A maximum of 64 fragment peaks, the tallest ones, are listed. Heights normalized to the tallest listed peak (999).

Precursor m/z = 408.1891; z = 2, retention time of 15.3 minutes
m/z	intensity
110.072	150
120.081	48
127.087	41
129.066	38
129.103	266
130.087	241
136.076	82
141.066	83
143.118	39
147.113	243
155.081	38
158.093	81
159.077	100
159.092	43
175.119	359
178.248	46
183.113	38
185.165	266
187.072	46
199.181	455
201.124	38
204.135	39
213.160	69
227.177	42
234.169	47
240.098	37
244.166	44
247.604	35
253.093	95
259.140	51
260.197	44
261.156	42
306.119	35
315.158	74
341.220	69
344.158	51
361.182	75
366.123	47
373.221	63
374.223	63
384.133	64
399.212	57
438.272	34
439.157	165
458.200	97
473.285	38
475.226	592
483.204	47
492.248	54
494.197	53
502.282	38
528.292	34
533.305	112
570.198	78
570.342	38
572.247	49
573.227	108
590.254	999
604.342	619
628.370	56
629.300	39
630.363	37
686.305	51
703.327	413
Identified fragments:
| m/z | ion |
|---|---|
| 110.072 | H immonium |
| 129.103 | y1-H2O |
| 130.087 | y1-NH3 |
| 147.113 | y1 |
| 159.077 | a2 |
| 187.072 | b2 |
| 306.119 | b3-H2O |
| 315.158 | y5 2+ |
| 384.133 | internal HDM |
| 439.157 | b4 |
| 475.226 | y4-NH3 |
| 483.204 | internal HDMV |
| 492.248 | y4 |
| 570.198 | b5 |
Putative IDs:
1. GEHDMVK - 98%
Chemical formula: C33H54N10O12S
Monoisotopic mass: 814.3643 Da
Intensity explained: 28%
Observed mass: 814.364 Da
Cleavage: one end was not made by the enzyme
Stretches of unproven order: G1-E2

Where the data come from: Species sampled: Moorella thermoacetica ATCC 39073. Conditions of this sample: strain: ATCC 39073. The peptides result from digestion with trypsin. Fragmentation: HCD; instrument: Orbitrap Fusion Lumos.